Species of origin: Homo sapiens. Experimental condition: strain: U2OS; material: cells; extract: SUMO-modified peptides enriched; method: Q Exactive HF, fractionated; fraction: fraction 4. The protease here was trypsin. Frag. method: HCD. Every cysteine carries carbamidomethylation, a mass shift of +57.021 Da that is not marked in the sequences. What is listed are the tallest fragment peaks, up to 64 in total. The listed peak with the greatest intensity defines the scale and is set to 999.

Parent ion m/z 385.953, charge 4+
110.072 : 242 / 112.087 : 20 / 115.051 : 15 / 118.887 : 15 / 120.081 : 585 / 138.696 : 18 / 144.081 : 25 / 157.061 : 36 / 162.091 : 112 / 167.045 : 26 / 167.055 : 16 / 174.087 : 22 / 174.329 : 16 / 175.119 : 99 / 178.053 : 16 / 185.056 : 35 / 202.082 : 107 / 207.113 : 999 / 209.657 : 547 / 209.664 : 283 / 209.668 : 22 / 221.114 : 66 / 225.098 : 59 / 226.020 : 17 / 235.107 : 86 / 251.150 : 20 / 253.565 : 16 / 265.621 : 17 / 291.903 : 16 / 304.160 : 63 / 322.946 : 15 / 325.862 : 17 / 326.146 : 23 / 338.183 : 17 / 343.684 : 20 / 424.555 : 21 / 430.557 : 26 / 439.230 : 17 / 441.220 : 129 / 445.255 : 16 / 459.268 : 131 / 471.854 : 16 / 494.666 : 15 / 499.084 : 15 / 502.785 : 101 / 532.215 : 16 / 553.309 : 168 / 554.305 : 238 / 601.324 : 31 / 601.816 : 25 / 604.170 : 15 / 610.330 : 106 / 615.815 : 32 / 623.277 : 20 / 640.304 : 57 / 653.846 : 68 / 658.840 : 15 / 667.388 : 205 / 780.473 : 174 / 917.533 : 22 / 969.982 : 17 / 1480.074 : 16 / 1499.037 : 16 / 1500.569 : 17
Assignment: SFSNTSHLIIHER
Confidence in the match: 0.99
Formula: C67H105N21O21; Matched intensity: 70%; Bond coverage: 11 of 12; Protein match: Zinc finger protein 572 (ZNF572, Q7Z3I7); Protein positions: 196-208; Taxon: Homo sapiens; Observed mass: 1539.783 Da; Residues the ladder does not order: S1-F2
Matched peaks: imm(H) = 110.072 | imm(R-NH3) = 112.087 | imm(F) = 120.081 | internal SN-CO = 174.087 | y1 = 175.119 | internal SN = 202.082 | a2 = 207.113 | y3++ = 221.114 | internal SH = 225.098 | b2 = 235.107 | internal HL = 251.150 | y2 = 304.160 | internal TSH = 326.146 | internal SHL = 338.183 | internal TSHL = 439.230 | y3 = 441.220 | y7++ = 459.268 | y8++ = 502.785 | y9++ = 553.309 | y4 = 554.305 | y10-H2O++ = 601.324 | y10-NH3++ = 601.816 | y10++ = 610.330 | y11++ = 653.846 | y5 = 667.388 | y6 = 780.473 | y7 = 917.533